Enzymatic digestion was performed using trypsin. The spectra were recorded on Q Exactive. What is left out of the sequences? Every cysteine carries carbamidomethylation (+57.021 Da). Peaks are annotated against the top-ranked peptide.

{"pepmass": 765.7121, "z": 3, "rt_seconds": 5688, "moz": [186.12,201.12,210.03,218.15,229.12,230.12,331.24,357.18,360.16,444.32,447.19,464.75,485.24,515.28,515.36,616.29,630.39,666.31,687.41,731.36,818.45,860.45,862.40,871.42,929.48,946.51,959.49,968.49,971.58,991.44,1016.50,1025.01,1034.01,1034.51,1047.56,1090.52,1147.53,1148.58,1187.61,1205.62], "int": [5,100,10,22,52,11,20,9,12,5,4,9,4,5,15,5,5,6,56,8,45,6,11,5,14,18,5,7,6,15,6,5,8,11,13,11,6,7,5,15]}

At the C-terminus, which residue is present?
Lysine (K)

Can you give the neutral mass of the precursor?
2294.114 Da, i.e. (m/z − 1.00728) × 3.

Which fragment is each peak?
ion	m/z
y2	218.15
y3	331.24
y4	444.32
y5	515.36
y6	630.39
y7	687.41
y8	818.45
y9	946.51
y10	1047.56
y12	1205.62
y17++	860.45
y19++	968.49
y20++	1034.01
b2	229.12
b3	360.16
b4	447.19
b8	862.40
b9	991.44
b10	1090.52
b11	1147.53
y9-NH3	929.48
y9-H2O++	464.75
y12-H2O	1187.61
y19-H2O++	959.49
y20-H2O++	1025.01
b12-NH3++	616.29
b13-H2O++	666.31
a2	201.12
int. GK	186.12
int. TQ	230.12
int. GDAI	357.18
y20++ 13C	1034.51

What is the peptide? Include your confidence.
1. DIMSEGKTEVGTTQMGDAIIAK - 99%

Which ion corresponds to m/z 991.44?
mz=991.44; ion=b9; description=the first 9 residues (DIMSEGKTE), charge 1+